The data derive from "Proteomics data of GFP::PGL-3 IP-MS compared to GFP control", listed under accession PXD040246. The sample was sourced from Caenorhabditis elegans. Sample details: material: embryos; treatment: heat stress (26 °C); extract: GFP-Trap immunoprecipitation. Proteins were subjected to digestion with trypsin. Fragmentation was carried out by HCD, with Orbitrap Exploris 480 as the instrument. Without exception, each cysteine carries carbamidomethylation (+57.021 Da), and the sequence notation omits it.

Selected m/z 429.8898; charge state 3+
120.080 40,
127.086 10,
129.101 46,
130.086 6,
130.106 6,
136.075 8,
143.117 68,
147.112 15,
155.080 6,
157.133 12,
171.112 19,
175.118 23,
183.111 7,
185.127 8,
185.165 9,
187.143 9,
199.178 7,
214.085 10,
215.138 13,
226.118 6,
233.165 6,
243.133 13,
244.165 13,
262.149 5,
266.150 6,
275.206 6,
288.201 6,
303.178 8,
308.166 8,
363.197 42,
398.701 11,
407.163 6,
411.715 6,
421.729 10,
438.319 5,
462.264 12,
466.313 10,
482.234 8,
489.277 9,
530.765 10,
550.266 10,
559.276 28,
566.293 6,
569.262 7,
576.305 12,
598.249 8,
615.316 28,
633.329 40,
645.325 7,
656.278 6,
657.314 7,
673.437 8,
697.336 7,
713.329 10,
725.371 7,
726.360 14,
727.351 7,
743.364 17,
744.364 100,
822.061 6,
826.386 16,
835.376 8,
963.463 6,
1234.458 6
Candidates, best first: {"GLGPKEDEVTSR": 0.99}
Modifications: none | Elemental formula: C53H90N16O21 | Calculated monoisotopic mass: 1286.6466 Da | Mass error: +0.7 ppm | Cleavages seen: 8 of 11 | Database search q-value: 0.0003 | Source protein: Chromodomain-helicase-DNA-binding protein 3 homolog (chd-3, Q22516) | Residues: 578-589 | Order not fixed by the main ion series: G1-L2, E6-E8
Peaks accounted for:
a2: 143.12
b2: 171.11
y1: 175.12
y2: 262.15
y3: 363.20
y4: 462.26
y8 2+: 482.23
y9 2+: 530.77
y10-H2O 2+: 550.27
y10 2+: 559.28
b8: 826.39
y7: 835.38
y8: 963.46